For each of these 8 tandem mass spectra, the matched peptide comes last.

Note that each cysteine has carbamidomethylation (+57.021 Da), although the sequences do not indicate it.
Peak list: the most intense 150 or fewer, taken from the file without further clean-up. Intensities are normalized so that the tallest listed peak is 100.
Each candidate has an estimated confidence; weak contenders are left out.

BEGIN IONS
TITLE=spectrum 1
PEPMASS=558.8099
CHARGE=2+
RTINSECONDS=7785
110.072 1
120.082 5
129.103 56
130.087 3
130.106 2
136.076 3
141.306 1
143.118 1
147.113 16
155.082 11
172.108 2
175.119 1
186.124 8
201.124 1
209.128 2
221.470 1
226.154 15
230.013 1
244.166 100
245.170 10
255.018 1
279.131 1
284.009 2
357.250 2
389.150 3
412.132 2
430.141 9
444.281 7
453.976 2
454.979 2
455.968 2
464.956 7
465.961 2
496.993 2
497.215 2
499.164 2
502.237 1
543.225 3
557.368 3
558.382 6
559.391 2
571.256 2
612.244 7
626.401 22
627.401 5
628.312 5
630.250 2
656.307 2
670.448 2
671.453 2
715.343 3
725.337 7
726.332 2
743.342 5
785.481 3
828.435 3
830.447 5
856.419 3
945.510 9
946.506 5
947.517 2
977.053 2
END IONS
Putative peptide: (carb)-KCDLISIPK
Est. probability: 0.99
PTMs: carbamylation on the N-terminus
Intensity explained: 66%
Residues the ladder does not order: none
Labelled peaks: 147.113 [y(1)], 244.166 [y(2)], 357.250 [y(3)], 444.281 [y(4)], 670.448 [y(6)], 785.481 [y(7)], 945.510 [y(8)], 172.108 [b(1)], 129.103 [y(1)-H2O], 130.087 [y(1)-NH3], 226.154 [y(2)-H2O], 430.141 [b(3)-NH3], 543.225 [b(4)-NH3], 656.307 [b(5)-NH3], 743.342 [b(6)-NH3], 856.419 [b(7)-NH3], 201.124 [internal IS], 389.150 [internal CDL], 502.237 [internal CDLI], 130.106 [y(1)-H2O M+1], 245.170 [y(2) M+1], 671.453 [y(6) M+1], 946.506 [y(8) M+1], 947.517 [y(8) M+2]

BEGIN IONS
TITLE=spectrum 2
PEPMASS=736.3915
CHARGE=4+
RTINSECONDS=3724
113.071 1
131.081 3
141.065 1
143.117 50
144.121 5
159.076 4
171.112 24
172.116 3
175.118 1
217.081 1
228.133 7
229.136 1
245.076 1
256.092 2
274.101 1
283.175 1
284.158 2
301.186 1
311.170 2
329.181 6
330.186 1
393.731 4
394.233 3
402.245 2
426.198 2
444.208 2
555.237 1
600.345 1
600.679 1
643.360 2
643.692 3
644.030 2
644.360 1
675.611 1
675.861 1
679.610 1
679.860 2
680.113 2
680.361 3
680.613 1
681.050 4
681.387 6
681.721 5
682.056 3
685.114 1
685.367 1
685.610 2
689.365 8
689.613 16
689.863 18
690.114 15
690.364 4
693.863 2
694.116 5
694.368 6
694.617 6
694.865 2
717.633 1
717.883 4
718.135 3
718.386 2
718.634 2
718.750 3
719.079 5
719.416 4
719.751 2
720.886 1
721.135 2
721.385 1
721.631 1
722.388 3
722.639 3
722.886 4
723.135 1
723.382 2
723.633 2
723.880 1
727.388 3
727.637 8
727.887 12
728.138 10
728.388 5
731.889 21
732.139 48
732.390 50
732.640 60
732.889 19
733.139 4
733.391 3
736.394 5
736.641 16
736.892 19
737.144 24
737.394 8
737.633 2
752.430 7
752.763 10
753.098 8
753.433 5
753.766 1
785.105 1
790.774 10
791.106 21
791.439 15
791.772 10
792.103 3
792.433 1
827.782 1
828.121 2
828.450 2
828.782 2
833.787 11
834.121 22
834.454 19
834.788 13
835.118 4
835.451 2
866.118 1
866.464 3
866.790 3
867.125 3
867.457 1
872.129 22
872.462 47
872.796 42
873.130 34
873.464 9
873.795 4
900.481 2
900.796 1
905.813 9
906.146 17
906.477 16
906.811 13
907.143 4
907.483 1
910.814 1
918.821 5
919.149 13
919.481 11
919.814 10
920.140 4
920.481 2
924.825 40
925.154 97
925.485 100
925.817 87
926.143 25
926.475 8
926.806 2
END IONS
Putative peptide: GLGTDEDTLIEILASRTNKEIRDINR
Est. probability: 0.99
PTMs: none
Intensity explained: 79%
Residues the ladder does not order: G1-L2, I12-E20, I21-D23, I24-N25
Labelled peaks: 175.118 [y(1)], 402.245 [y(3)], 393.731 [y(6)++], 600.345 [y(15)+++], 643.360 [y(16)+++], 681.050 [y(17)+++], 718.750 [y(18)+++], 752.430 [y(19)+++], 790.774 [y(20)+++], 833.787 [y(21)+++], 872.129 [y(22)+++], 905.813 [y(23)+++], 679.610 [y(23)++++], 924.825 [y(24)+++], 693.863 [y(24)++++], 171.112 [b(2)], 228.133 [b(3)], 329.181 [b(4)], 444.208 [b(5)], 311.170 [b(4)-H2O], 426.198 [b(5)-H2O], 555.237 [b(6)-H2O], 143.117 [a(2)], 301.186 [a(4)], 731.889 [precursor-H2O++++], 732.139 [precursor-NH3++++], 736.394 [precursor++++], 256.092 [internal GTD-H2O], 274.101 [internal GTD], 144.121 [a(2) M+1], 172.116 [b(2) M+1], 229.136 [b(3) M+1], 330.186 [b(4) M+1], 394.233 [y(6)++ M+1], 600.679 [y(15)+++ M+1], 643.692 [y(16)+++ M+1], 644.030 [y(16)+++ M+2], 644.360 [y(16)+++ M+3], 679.860 [y(23)++++ M+1], 680.113 [y(23)++++ M+2], 680.361 [y(23)++++ M+3], 681.387 [y(17)+++ M+1], 681.721 [y(17)+++ M+2], 682.056 [y(17)+++ M+3], 694.116 [y(24)++++ M+1], 694.368 [y(24)++++ M+2], 694.617 [y(24)++++ M+3], 719.079 [y(18)+++ M+1], 719.416 [y(18)+++ M+2], 719.751 [y(18)+++ M+3], 732.390 [precursor-NH3++++ M+1], 732.640 [precursor-NH3++++ M+2], 732.889 [precursor-NH3++++ M+3], 736.641 [precursor++++ M+1], 736.892 [precursor++++ M+2], 737.144 [precursor++++ M+3], 752.763 [y(19)+++ M+1], 753.098 [y(19)+++ M+2], 753.433 [y(19)+++ M+3], 791.106 [y(20)+++ M+1], 791.439 [y(20)+++ M+2], 791.772 [y(20)+++ M+3], 834.121 [y(21)+++ M+1], 834.454 [y(21)+++ M+2], 834.788 [y(21)+++ M+3], 872.462 [y(22)+++ M+1], 872.796 [y(22)+++ M+2], 873.130 [y(22)+++ M+3], 906.146 [y(23)+++ M+1], 906.477 [y(23)+++ M+2], 906.811 [y(23)+++ M+3], 925.154 [y(24)+++ M+1], 925.485 [y(24)+++ M+2], 925.817 [y(24)+++ M+3]

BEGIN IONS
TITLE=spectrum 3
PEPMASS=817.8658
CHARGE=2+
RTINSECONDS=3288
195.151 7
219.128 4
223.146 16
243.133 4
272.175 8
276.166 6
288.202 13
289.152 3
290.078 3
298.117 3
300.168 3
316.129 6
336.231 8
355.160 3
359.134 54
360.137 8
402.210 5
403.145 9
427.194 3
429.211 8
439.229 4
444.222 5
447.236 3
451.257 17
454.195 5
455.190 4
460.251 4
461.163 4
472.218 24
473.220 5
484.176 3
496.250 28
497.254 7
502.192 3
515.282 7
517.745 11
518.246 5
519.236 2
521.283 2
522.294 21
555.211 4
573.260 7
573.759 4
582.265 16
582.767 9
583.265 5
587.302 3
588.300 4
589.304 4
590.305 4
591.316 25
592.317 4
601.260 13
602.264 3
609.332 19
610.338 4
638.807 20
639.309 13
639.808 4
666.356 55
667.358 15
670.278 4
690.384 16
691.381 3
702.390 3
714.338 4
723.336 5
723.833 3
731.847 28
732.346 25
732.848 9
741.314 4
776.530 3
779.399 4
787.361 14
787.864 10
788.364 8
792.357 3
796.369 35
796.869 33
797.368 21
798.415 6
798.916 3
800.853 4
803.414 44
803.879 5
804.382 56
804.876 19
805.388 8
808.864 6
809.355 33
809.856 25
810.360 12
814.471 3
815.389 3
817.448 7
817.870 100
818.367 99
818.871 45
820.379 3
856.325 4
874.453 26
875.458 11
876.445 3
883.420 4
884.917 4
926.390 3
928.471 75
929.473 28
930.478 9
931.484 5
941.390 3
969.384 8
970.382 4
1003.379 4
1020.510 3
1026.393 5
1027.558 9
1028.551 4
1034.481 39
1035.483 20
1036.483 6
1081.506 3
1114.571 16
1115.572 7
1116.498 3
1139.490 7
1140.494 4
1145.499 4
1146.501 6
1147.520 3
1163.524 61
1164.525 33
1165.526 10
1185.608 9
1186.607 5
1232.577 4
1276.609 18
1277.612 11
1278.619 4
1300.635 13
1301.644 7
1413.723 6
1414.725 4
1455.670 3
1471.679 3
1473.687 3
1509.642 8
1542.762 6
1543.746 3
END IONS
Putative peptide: (carb)-EWIECAHGIGYTR
Est. probability: 0.90
PTMs: carbamylation on the N-terminus
Intensity explained: 59%
Residues the ladder does not order: T12-R13
Labelled peaks: 276.166 [y(2)], 439.229 [y(3)], 496.250 [y(4)], 609.332 [y(5)], 666.356 [y(6)], 803.414 [y(7)], 402.210 [y(7)++], 874.453 [y(8)], 1034.481 [y(9)], 517.745 [y(9)++], 1163.524 [y(10)], 582.265 [y(10)++], 1276.609 [y(11)], 638.807 [y(11)++], 731.847 [y(12)++], 359.134 [b(2)], 472.218 [b(3)], 601.260 [b(4)], 969.384 [b(7)], 1139.490 [b(9)], 1146.501 [y(10)-NH3], 573.260 [y(10)-H2O++], 723.336 [y(12)-NH3++], 444.222 [a(3)], 941.390 [a(7)], 808.864 [precursor-H2O++], 809.355 [precursor-NH3++], 817.870 [precursor++], 243.133 [internal IE], 272.175 [internal WI-CO], 290.078 [internal EC], 300.168 [internal WI], 429.211 [internal WIE], 360.137 [b(2) M+1], 473.220 [b(3) M+1], 497.254 [y(4) M+1], 518.246 [y(9)++ M+1], 573.759 [y(10)-H2O++ M+1], 582.767 [y(10)++ M+1], 583.265 [y(10)++ M+2], 602.264 [b(4) M+1], 610.338 [y(5) M+1], 639.309 [y(11)++ M+1], 639.808 [y(11)++ M+2], 667.358 [y(6) M+1], 723.833 [y(12)-NH3++ M+1], 732.346 [y(12)++ M+1], 732.848 [y(12)++ M+2], 809.856 [precursor-NH3++ M+1], 810.360 [precursor-NH3++ M+2], 818.367 [precursor++ M+1], 818.871 [precursor++ M+2], 875.458 [y(8) M+1], 970.382 [b(7) M+1], 1035.483 [y(9) M+1], 1036.483 [y(9) M+2], 1140.494 [b(9) M+1], 1164.525 [y(10) M+1], 1165.526 [y(10) M+2], 1277.612 [y(11) M+1], 1278.619 [y(11) M+2]

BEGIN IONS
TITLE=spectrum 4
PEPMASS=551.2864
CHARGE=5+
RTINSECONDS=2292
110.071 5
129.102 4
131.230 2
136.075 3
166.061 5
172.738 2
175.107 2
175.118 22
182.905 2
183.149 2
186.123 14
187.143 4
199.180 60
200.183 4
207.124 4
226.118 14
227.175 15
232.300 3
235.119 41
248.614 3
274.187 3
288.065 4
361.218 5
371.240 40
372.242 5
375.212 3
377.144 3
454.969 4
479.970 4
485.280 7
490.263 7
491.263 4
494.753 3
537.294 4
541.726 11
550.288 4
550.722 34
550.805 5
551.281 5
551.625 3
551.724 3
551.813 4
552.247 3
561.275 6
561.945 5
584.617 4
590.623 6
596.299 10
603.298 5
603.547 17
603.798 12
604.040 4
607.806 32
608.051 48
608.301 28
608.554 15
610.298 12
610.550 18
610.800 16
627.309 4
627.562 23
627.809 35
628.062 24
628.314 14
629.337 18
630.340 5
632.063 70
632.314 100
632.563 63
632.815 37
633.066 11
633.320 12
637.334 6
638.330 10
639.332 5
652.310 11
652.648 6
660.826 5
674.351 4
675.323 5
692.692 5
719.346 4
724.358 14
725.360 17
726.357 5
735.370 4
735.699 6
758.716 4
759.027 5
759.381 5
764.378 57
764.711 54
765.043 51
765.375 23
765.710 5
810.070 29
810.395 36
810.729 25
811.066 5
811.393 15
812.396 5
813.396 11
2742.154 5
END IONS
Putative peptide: LLPHSEYSRPNRVPFNSQGSNPVR picked at isotope +1
Est. probability: 0.90
PTMs: none
Intensity explained: 29%
Residues the ladder does not order: E6-Q18, G19-S20
Labelled peaks: 175.118 [y(1)], 274.187 [y(2)], 371.240 [y(3)], 186.123 [y(3)++], 485.280 [y(4)], 629.337 [y(6)], 735.370 [y(19)+++], 764.378 [y(20)+++], 810.070 [y(21)+++], 227.175 [b(2)], 199.180 [a(2)], 110.071 [Imm-H], 136.075 [Imm-Y], 200.183 [a(2) M+1], 372.242 [y(3) M+1], 630.340 [y(6) M+1], 735.699 [y(19)+++ M+1], 764.711 [y(20)+++ M+1], 765.043 [y(20)+++ M+2], 765.375 [y(20)+++ M+3]

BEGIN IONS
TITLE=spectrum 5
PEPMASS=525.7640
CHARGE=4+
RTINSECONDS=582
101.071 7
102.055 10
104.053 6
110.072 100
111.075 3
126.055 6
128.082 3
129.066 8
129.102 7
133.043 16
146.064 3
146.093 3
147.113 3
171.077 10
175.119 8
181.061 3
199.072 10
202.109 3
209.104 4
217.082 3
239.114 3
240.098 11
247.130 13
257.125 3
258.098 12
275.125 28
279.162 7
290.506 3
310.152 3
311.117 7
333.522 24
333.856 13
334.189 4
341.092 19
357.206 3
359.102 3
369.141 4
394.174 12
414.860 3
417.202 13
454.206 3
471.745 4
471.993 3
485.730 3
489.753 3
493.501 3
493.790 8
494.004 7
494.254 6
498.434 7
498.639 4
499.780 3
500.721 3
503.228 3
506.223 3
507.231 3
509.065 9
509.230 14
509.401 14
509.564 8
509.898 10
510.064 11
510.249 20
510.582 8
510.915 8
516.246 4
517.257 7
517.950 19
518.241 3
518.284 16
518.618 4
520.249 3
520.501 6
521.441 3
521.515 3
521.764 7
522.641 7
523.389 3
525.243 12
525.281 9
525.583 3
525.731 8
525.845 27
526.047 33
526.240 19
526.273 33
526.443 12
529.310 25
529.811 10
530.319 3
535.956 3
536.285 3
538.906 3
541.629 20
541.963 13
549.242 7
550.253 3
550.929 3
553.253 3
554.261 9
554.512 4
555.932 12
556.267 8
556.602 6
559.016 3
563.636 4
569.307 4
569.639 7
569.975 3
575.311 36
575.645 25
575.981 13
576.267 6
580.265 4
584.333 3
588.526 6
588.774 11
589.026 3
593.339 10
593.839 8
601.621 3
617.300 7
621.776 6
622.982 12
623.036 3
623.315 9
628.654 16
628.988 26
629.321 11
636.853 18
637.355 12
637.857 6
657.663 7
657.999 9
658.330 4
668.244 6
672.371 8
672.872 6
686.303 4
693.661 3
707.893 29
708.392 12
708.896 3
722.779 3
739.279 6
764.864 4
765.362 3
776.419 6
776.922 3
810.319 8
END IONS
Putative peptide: ESCTAHAASQAATQRKPGTK
Est. probability: 0.99
PTMs: only the fixed ones
Intensity explained: 43%
Residues the ladder does not order: A12-T19
Labelled peaks: 147.113 [y(1)], 493.790 [y(9)++], 529.310 [y(10)++], 593.339 [y(11)++], 636.853 [y(12)++], 672.371 [y(13)++], 707.893 [y(14)++], 776.419 [y(15)++], 517.950 [y(15)+++], 541.629 [y(16)+++], 575.311 [y(17)+++], 628.654 [y(18)+++], 471.745 [y(18)++++], 657.663 [y(19)+++], 493.501 [y(19)++++], 217.082 [b(2)], 129.102 [y(1)-H2O], 584.333 [y(11)-H2O++], 199.072 [b(2)-H2O], 359.102 [b(3)-H2O], 668.244 [b(6)-H2O], 739.279 [b(7)-H2O], 810.319 [b(8)-H2O], 102.055 [a(1)], 310.152 [internal TAH], 101.071 [Imm-Q], 110.072 [Imm-H], 133.043 [Imm-C(cam)], 111.075 [Imm-H M+1], 471.993 [y(18)++++ M+1], 518.284 [y(15)+++ M+1], 518.618 [y(15)+++ M+2], 529.811 [y(10)++ M+1], 541.963 [y(16)+++ M+1], 575.645 [y(17)+++ M+1], 575.981 [y(17)+++ M+2], 593.839 [y(11)++ M+1], 628.988 [y(18)+++ M+1], 629.321 [y(18)+++ M+2], 637.355 [y(12)++ M+1], 637.857 [y(12)++ M+2], 657.999 [y(19)+++ M+1], 658.330 [y(19)+++ M+2], 672.872 [y(13)++ M+1], 708.392 [y(14)++ M+1], 708.896 [y(14)++ M+2], 776.922 [y(15)++ M+1]

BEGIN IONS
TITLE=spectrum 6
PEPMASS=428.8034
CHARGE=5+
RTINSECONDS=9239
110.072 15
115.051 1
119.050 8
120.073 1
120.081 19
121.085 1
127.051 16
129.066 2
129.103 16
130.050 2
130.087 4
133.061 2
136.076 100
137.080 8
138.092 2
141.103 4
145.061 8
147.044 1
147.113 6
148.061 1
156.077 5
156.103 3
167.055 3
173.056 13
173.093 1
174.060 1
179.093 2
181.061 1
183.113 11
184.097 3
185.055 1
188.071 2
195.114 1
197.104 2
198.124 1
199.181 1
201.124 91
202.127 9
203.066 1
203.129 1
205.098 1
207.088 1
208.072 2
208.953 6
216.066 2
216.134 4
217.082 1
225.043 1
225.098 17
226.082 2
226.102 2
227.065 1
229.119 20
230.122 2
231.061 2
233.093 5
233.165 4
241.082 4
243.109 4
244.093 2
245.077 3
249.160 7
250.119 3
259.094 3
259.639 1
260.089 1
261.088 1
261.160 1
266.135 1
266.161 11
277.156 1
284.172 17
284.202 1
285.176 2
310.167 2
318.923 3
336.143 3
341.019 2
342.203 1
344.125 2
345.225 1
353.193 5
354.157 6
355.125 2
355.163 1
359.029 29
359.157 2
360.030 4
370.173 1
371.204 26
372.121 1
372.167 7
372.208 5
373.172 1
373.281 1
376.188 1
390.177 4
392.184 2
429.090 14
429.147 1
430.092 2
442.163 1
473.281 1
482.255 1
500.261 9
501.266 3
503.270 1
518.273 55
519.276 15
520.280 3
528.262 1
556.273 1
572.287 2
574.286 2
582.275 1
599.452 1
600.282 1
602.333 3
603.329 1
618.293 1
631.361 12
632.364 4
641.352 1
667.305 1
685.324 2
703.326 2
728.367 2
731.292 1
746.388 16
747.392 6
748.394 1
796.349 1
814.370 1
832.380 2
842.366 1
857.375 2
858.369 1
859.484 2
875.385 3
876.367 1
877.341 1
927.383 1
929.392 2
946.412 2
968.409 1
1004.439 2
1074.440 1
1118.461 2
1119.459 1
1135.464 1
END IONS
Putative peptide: GDSKKDDEENYLDLFSHK
Est. probability: 0.99
PTMs: none
Intensity explained: 74%
Residues the ladder does not order: G1-D2, K4-N10, Y11-L12
Labelled peaks: 147.113 [y(1)], 284.172 [y(2)], 371.204 [y(3)], 518.273 [y(4)], 259.639 [y(4)++], 631.361 [y(5)], 746.388 [y(6)], 173.056 [b(2)], 260.089 [b(3)], 1118.461 [b(10)], 129.103 [y(1)-H2O], 130.087 [y(1)-NH3], 266.161 [y(2)-H2O], 353.193 [y(3)-H2O], 500.261 [y(4)-H2O], 370.173 [b(4)-H2O], 145.061 [a(2)], 185.055 [internal DS-H2O], 197.104 [internal SH-CO], 198.124 [internal SK-H2O], 201.124 [internal LD-CO], 203.066 [internal DS], 207.088 [internal SH-H2O], 216.134 [internal SK], 217.082 [internal DE-CO], 225.098 [internal SH], 226.082 [internal EN-H2O], 227.065 [internal DE-H2O], 229.119 [internal LD], 231.061 [internal DD], 233.165 [internal LF-CO], 241.082 [internal EE-H2O], 244.093 [internal EN], 245.077 [internal DE], 249.160 [internal YL-CO], 259.094 [internal EE], 261.160 [internal LF], 277.156 [internal YL], 342.203 [internal LDL], 354.157 [internal FSH-H2O], 359.157 [internal KDD], 372.167 [internal FSH], 376.188 [internal DLF], 392.184 [internal YLD], 110.072 [Imm-H], 120.081 [Imm-F], 136.076 [Imm-Y], 121.085 [Imm-F M+1], 137.080 [Imm-Y M+1], 174.060 [b(2) M+1], 202.127 [internal LD-CO M+1], 203.129 [internal LD-CO M+2], 226.102 [internal SH M+1], 230.122 [internal LD M+1], 285.176 [y(2) M+1], 355.163 [internal FSH-H2O M+1], 372.208 [y(3) M+1], 373.172 [internal FSH M+1], 501.266 [y(4)-H2O M+1], 519.276 [y(4) M+1], 520.280 [y(4) M+2], 632.364 [y(5) M+1], 747.392 [y(6) M+1], 748.394 [y(6) M+2], 1119.459 [b(10) M+1]

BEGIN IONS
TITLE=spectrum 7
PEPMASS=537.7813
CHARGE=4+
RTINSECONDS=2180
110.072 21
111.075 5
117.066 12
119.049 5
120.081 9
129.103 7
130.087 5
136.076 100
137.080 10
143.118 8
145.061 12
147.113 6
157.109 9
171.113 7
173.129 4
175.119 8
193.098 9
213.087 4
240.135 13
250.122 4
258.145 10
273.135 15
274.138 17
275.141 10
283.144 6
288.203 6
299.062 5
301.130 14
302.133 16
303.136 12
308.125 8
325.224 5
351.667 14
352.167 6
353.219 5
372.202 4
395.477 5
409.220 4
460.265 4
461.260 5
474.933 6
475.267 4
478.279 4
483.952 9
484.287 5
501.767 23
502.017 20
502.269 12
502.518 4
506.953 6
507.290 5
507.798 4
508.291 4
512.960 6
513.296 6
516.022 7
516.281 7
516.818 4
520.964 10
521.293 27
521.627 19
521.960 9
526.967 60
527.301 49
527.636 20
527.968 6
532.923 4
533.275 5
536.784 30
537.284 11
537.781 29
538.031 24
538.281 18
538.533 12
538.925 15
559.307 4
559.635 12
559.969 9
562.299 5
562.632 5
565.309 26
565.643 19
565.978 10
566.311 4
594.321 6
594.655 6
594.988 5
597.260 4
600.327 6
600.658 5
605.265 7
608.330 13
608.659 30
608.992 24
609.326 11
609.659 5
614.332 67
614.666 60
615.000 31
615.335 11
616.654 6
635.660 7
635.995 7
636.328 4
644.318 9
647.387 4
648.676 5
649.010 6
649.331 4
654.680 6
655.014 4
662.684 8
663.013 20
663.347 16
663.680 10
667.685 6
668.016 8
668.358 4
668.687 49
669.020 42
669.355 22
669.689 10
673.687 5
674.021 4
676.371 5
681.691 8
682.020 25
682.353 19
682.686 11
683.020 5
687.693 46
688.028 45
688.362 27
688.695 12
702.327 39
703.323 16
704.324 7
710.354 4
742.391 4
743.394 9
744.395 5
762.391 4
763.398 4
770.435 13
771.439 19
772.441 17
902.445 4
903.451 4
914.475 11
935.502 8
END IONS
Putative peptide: SGYFDERYVLSSRVRTGR
Est. probability: 0.90
PTMs: none
Intensity explained: 49%
Residues the ladder does not order: R7-G17
Labelled peaks: 175.119 [y(1)], 483.952 [y(12)+++], 526.967 [y(13)+++], 565.309 [y(14)+++], 614.332 [y(15)+++], 668.687 [y(16)+++], 501.767 [y(16)++++], 687.693 [y(17)+++], 516.022 [y(17)++++], 145.061 [b(2)], 308.125 [b(3)], 157.109 [y(1)-H2O], 117.066 [a(2)], 533.275 [precursor-H2O++++], 537.781 [precursor++++], 120.081 [Imm-F], 136.076 [Imm-Y], 137.080 [Imm-Y M+1], 484.287 [y(12)+++ M+1], 502.017 [y(16)++++ M+1], 502.269 [y(16)++++ M+2], 502.518 [y(16)++++ M+3], 527.301 [y(13)+++ M+1], 527.636 [y(13)+++ M+2], 527.968 [y(13)+++ M+3], 538.031 [precursor++++ M+1], 538.281 [precursor++++ M+2], 538.533 [precursor++++ M+3], 565.643 [y(14)+++ M+1], 565.978 [y(14)+++ M+2], 566.311 [y(14)+++ M+3], 614.666 [y(15)+++ M+1], 615.000 [y(15)+++ M+2], 615.335 [y(15)+++ M+3], 669.020 [y(16)+++ M+1], 669.355 [y(16)+++ M+2], 669.689 [y(16)+++ M+3], 688.028 [y(17)+++ M+1], 688.362 [y(17)+++ M+2], 688.695 [y(17)+++ M+3]

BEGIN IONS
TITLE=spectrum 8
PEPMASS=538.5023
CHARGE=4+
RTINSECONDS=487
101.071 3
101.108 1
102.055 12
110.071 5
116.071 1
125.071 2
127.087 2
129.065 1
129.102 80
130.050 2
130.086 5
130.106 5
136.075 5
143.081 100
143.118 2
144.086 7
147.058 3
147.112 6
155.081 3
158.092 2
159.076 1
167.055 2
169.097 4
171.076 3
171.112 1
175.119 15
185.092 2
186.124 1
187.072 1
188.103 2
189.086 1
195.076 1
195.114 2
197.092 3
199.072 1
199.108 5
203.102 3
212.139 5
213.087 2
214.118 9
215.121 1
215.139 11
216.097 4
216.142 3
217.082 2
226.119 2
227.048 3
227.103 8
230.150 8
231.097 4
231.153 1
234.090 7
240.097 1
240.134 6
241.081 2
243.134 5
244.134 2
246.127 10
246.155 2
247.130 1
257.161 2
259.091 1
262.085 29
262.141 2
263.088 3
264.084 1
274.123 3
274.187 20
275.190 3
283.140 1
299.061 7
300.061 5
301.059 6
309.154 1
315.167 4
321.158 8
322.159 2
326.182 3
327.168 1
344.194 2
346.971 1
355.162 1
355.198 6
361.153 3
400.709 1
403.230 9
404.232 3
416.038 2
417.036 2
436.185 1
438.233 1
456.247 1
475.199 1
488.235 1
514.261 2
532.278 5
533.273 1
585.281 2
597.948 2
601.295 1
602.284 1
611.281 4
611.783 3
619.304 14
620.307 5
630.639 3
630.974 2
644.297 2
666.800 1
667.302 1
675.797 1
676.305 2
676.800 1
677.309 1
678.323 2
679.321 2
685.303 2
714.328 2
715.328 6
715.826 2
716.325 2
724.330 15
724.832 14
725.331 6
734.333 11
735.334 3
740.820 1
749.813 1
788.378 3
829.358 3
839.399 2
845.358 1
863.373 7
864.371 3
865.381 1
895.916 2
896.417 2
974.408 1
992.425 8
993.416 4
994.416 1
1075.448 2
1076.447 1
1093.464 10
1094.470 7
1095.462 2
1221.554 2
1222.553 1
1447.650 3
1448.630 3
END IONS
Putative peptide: (carb)-SMVNTKPEKTEEDSEEVR
Est. probability: 0.99
PTMs: carbamylation on the N-terminus
Intensity explained: 38%
Residues the ladder does not order: S1-M2, T10-E11, S14-E15
Labelled peaks: 175.119 [y(1)], 274.187 [y(2)], 403.230 [y(3)], 619.304 [y(5)], 734.333 [y(6)], 863.373 [y(7)], 1093.464 [y(9)], 1221.554 [y(10)], 611.281 [y(10)++], 675.797 [y(11)++], 1447.650 [y(12)], 724.330 [y(12)++], 788.378 [y(13)++], 895.916 [y(15)++], 630.639 [y(16)+++], 262.085 [b(2)], 361.153 [b(3)], 475.199 [b(4)], 158.092 [y(1)-NH3], 257.161 [y(2)-NH3], 514.261 [y(4)-H2O], 601.295 [y(5)-H2O], 845.358 [y(7)-H2O], 974.408 [y(8)-H2O], 1075.448 [y(9)-H2O], 666.800 [y(11)-H2O++], 715.328 [y(12)-H2O++], 234.090 [a(2)], 315.167 [internal VNT], 326.182 [internal NTK-H2O], 344.194 [internal NTK], 355.198 [internal KPE], 456.247 [internal TKPE], 488.235 [internal EKTE], 714.328 [internal PEKTEE], 101.108 [Imm-K], 102.055 [Imm-E], 263.088 [b(2) M+1], 275.190 [y(2) M+1], 404.232 [y(3) M+1], 611.783 [y(10)++ M+1], 620.307 [y(5) M+1], 630.974 [y(16)+++ M+1], 667.302 [y(11)-H2O++ M+1], 715.826 [y(12)-H2O++ M+1], 716.325 [y(12)-H2O++ M+2], 724.832 [y(12)++ M+1], 725.331 [y(12)++ M+2], 735.334 [y(6) M+1], 864.371 [y(7) M+1], 865.381 [y(7) M+2], 896.417 [y(15)++ M+1], 1076.447 [y(9)-H2O M+1], 1094.470 [y(9) M+1], 1222.553 [y(10) M+1]

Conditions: Organism(s): Homo sapiens. Protease used: trypsin. Precursor fragmentation: HCD.